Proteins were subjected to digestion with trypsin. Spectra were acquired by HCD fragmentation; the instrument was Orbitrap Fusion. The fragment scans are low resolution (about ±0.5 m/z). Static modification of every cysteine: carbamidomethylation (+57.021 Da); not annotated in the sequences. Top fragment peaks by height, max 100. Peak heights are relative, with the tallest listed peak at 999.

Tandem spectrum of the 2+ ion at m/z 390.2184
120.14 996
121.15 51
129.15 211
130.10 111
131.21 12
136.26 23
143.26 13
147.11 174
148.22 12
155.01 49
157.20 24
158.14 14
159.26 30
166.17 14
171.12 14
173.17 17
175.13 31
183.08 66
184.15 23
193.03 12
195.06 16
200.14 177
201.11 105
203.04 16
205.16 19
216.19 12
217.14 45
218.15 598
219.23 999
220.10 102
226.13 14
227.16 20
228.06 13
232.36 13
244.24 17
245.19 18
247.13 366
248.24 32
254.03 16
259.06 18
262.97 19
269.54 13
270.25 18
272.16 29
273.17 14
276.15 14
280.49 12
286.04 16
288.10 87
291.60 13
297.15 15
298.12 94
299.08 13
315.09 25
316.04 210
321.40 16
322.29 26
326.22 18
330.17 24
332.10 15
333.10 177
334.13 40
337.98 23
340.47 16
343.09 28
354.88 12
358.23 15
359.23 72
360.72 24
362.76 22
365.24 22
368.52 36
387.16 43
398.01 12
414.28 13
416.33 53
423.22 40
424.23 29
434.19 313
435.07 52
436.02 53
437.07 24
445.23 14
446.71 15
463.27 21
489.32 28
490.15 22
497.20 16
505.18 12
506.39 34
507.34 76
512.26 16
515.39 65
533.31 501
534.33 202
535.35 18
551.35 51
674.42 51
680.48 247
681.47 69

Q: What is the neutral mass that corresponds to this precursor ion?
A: Applying (m/z − 1.00728) × 2 yields 778.422 Da.

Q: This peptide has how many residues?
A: The peptide has 7 residues.

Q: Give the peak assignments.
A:
147.11: y1+ +K
218.15: y2+ +A
333.10: y3+ +D
434.19: y4+ +T
533.31: y5+ +V
680.48: y6+ +F
247.13: b2+ +VF
129.15: y1-H2O+
200.14: y2-H2O+
316.04: y3-NH3+
219.23: a2+
120.14: imm F
435.07: y4+ iso1
534.33: y5+ iso1
681.47: y6+ iso1

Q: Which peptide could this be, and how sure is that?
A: VFVTDAK 0.99

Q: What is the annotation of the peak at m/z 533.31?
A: The peak at m/z 533.31 is assigned to y5+, which represents the last 5 residues (VTDAK), charge 1+.

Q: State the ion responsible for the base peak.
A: The m/z 219.23 peak is a2+, meaning the first 2 residues (VF), charge 1+, minus CO.

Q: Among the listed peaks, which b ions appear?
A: b2.

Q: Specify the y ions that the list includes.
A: y1, y2, y3, y4, y5 and y6.